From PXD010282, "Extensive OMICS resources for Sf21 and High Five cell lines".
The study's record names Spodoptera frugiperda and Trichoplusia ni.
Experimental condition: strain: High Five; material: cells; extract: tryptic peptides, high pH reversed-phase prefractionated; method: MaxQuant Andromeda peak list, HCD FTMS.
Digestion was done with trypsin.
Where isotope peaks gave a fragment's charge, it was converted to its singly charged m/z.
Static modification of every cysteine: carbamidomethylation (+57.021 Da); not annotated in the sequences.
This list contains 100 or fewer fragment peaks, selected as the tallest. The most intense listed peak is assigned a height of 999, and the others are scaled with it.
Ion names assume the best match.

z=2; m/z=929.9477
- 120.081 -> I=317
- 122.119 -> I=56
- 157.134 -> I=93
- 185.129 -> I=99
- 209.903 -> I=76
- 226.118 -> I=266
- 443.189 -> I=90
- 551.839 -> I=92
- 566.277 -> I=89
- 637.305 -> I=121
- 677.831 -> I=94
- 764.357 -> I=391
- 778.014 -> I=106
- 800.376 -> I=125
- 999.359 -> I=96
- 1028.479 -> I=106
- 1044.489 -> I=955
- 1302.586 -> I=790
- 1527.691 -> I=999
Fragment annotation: 120.081 [Imm-F] | 157.134 [a2] | 185.129 [b2] | 226.118 [int(PQ)] | 566.277 [y5] | 637.305 [y6] | 764.357 [y14^2] | 800.376 [y7] | 1044.489 [y9] | 1302.586 [y12] | 1527.691 [y14]
Candidate sequences:
1. ALFPQGSNPFYAGYGNR (0.90)
Formula: C86H119N23O24
Theoretical neutral mass: 1857.8798 Da
Precursor mass error: +0.5 ppm
Explained intensity: 86%
Protein: phosphatidate phosphatase (LOC113496963, A0A7E5VVL8)
Location: 882-898
Species: Trichoplusia ni
Precursor neutral mass: 1857.881 Da
Order not fixed by the main ion series: A1-L2, P4-Q5, G6-N8, P9-F10, G13-R17